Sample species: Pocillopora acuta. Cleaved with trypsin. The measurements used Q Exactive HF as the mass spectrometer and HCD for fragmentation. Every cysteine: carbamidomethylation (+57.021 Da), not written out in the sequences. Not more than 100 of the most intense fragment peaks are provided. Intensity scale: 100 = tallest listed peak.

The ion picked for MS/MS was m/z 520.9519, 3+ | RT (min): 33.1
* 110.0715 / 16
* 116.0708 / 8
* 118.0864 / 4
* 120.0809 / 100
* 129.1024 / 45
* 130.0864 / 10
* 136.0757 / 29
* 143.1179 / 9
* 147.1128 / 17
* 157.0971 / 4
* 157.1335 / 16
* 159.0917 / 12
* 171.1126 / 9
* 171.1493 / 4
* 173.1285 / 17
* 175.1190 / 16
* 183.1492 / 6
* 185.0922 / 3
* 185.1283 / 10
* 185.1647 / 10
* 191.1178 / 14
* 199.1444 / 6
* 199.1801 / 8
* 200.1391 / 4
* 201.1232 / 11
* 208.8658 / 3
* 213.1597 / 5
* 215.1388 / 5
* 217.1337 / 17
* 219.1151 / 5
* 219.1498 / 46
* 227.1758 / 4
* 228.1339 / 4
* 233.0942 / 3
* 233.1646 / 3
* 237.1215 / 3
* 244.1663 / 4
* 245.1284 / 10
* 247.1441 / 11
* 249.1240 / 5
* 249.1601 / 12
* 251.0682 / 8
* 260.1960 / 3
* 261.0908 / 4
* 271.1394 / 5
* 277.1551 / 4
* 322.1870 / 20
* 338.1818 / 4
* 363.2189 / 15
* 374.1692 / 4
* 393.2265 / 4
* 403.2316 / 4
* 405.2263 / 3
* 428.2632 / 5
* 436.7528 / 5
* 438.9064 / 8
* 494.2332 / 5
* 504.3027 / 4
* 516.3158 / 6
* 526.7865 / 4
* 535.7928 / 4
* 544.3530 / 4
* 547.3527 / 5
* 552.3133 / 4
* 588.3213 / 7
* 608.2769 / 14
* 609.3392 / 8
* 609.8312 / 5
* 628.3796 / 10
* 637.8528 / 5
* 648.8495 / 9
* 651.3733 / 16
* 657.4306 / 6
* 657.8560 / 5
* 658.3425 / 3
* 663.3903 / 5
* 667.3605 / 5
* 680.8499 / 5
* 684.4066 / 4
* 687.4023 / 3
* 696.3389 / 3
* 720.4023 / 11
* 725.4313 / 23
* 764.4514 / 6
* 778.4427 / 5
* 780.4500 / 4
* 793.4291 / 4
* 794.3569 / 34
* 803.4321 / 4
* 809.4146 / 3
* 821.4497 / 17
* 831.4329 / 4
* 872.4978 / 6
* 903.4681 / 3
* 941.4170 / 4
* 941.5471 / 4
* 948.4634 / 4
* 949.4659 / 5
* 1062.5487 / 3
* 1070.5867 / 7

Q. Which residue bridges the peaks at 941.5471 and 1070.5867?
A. Spacing 129.0396 -> glutamate (E), residue mass 129.0426.

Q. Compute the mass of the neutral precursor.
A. Result 1559.834 Da; calc: (m/z − 1.00728) × 3.

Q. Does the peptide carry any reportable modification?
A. No.

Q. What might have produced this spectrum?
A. FVPFESGIHTISVK
Match probability: 0.99
Could also be: none

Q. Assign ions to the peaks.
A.
* 110.0715 = immonium H
* 120.0809 = immonium F
* 129.1024 = y1-H2O
* 130.0864 = y1-NH3
* 147.1128 = y1
* 215.1388 = y4-NH3++
* 219.1498 = a2
* 247.1441 = b2
* 374.1692 = internal-PFE
* 438.9064 = y12+++
* 526.7865 = y10-H2O++
* 535.7928 = y10++
* 547.3527 = y5
* 609.3392 = y11++
* 648.8495 = y12-H2O++
* 657.8560 = y12++
* 658.3425 = b12++
* 684.4066 = y6
* 780.4500 = y7-NH3
* 941.5471 = y9
* 1070.5867 = y10